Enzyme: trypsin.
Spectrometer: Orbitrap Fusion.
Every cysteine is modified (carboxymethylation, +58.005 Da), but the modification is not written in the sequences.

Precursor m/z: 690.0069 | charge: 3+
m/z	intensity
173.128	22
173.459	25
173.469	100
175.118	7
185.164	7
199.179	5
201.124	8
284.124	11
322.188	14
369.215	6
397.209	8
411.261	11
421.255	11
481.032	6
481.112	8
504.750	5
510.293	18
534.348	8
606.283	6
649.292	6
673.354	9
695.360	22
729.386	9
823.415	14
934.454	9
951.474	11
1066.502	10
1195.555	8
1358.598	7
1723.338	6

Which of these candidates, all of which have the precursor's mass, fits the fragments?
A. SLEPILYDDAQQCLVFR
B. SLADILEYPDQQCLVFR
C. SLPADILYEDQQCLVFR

C (SLPADILYEDQQCLVFR).

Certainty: secure, 99%
Ions assigned: y1 175.118, y2 322.188, y3 421.255, y4 534.348, y5 695.360, y6 823.415, y7 951.474, y8 1066.502, y9 1195.555, y10 1358.598, y15++ 934.454, b2 201.124, b4 369.215, a2 173.128, int PAD 284.124, int LPAD 397.209, int PADIL 510.293, int PADILY 673.354